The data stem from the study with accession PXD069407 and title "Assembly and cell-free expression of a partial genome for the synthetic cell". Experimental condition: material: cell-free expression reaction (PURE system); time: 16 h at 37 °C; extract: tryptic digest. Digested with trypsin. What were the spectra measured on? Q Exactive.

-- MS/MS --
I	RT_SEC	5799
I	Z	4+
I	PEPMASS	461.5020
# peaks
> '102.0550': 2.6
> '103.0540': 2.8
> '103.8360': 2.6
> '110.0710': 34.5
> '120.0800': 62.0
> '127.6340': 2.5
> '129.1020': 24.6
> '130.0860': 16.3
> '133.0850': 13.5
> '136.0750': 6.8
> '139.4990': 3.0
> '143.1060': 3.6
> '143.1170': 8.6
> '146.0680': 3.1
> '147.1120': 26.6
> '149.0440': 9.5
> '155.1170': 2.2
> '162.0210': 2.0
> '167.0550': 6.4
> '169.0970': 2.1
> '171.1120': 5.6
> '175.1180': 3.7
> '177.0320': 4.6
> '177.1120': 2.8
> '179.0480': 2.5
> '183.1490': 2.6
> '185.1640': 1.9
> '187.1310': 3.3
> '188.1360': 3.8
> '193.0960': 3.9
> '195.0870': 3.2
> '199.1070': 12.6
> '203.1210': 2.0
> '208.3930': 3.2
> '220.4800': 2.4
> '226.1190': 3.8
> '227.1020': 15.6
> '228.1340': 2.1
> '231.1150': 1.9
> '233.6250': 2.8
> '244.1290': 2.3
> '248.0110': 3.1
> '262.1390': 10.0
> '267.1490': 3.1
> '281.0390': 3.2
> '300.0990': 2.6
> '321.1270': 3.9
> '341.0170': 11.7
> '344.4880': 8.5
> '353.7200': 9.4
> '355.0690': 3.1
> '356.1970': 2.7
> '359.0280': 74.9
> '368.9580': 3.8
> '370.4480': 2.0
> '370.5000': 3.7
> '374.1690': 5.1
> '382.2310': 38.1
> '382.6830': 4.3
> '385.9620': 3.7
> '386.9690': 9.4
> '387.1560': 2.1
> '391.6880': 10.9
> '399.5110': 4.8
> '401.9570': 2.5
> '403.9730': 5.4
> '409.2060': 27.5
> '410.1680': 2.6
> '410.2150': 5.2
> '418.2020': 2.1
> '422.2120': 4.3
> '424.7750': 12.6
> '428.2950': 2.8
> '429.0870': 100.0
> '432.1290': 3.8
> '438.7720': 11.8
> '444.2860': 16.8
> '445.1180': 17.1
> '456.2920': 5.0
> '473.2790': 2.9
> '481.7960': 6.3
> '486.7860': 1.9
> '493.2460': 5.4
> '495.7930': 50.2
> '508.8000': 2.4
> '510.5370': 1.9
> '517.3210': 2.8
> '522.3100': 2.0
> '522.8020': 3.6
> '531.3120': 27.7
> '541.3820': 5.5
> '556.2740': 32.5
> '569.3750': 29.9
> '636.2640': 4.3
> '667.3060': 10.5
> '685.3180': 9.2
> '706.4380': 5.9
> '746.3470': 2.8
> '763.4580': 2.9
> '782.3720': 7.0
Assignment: RLSVLHGINAPEFFDK (firm, 99%)
Calculated monoisotopic mass: 1841.9788 Da
Precursor mass error: +0.0 ppm
Cleavages seen: 12 of 15
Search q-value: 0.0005
Observed mass: 1841.979 Da
Peptide ends: one end was not made by the enzyme
Residues the ladder does not order: R1-V4
Assigned peaks: Imm-E (102.0550) | Imm-H (110.0710) | Imm-F (120.0800) | y(1)-H2O (129.1020) | y(1)-NH3 (130.0860) | internal GI-CO (143.1170) | y(1) (147.1120) | internal AP (169.0970) | internal GI (171.1120) | internal HG (195.0870) | internal PE-CO (199.1070) | internal PE (227.1020) | internal IN (228.1340) | y(2)-H2O (244.1290) | y(2) (262.1390) | b(6)²⁺ (353.7200) | internal PEF (374.1690) | b(7)²⁺ (382.2310) | y(6)-H2O²⁺ (382.6830) | y(6)²⁺ (391.6880) | y(3) (409.2060) | internal FFD (410.1680) | y(7)-H2O²⁺ (418.2020) | internal HGIN (422.2120) | a(4) (428.2950) | b(8)²⁺ (438.7720) | b(4) (456.2920) | b(9)-H2O²⁺ (486.7860) | b(9)²⁺ (495.7930) | b(10)-H2O²⁺ (522.3100) | b(10)-NH3²⁺ (522.8020) | b(10)²⁺ (531.3120) | a(5) (541.3820) | y(4) (556.2740) | b(5) (569.3750) | internal PEFFD (636.2640) | y(5)-H2O (667.3060) | y(5) (685.3180) | b(6) (706.4380) | b(7) (763.4580) | y(6) (782.3720)